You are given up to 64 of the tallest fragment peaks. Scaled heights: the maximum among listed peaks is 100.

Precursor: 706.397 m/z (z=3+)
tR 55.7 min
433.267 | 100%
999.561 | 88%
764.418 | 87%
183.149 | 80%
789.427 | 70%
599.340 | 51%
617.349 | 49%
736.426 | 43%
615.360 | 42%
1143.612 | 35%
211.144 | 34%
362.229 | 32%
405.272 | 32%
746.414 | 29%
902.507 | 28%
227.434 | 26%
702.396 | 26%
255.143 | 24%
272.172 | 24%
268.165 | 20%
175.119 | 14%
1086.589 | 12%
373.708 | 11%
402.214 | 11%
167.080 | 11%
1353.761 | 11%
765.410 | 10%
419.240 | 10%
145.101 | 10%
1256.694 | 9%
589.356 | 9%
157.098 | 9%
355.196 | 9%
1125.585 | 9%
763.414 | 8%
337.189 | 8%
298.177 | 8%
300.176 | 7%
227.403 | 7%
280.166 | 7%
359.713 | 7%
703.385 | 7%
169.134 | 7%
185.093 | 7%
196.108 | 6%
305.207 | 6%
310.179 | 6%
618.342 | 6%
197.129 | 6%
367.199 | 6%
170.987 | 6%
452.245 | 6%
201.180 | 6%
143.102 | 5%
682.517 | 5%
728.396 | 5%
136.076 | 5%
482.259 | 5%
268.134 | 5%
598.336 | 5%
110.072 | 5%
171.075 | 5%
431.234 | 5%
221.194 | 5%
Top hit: (+304.21)-GAPSFPLGSPLSSPVFPR
Conf.: high
Calculated monoisotopic mass: 2116.1624 Da
Share of listed intensity explained: 84%
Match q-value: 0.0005
Measured neutral mass: 2116.169 Da
Specificity: one end was not made by the enzyme
Residues the ladder does not order: P3-S4, P14-V15
Labelled peaks: internal-PS-28 at 157.098, internal-PS-18 at 167.080, internal-PV-28 at 169.134, y1 at 175.119, internal-PL-28 at 183.149, internal-PS at 185.093, internal-PV at 197.129, internal-PL at 211.144, y2-17 at 255.143, internal-PLG at 268.165, y2 at 272.172, internal-SPL-18 at 280.166, internal-SPL at 298.177, internal-PLGS at 355.196, b1 at 362.229, y3-17 at 402.214, a2 at 405.272, y3 at 419.240, b2 at 433.267, internal-PLSSP at 482.259, a4 at 589.356, y5-17 at 598.336, b4-18 at 599.340, y5 at 615.360, b4 at 617.349, y6 at 702.396, a5 at 736.426, b5-18 at 746.414, b5 at 764.418, y7 at 789.427, y8 at 902.507, y9 at 999.561, y10 at 1086.589, y11-18 at 1125.585, y11 at 1143.612, y12 at 1256.694, y13 at 1353.761

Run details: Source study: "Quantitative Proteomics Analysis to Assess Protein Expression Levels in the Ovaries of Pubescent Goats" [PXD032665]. The specimen is from Capra hircus. The study compares ovarian protein abundance between prepubertal and pubertal goats of an indigenous breed to find proteins linked to puberty onset. Left ovaries from three prepubertal and three pubertal goats were labelled with iTRAQ, pooled and analysed together by LC-MS/MS. Experimental condition: strain: Anhui white goat; material: ovary; itraq mix: prepubertal and pubertal ovaries. Digested with trypsin. Measured on Q Exactive HF.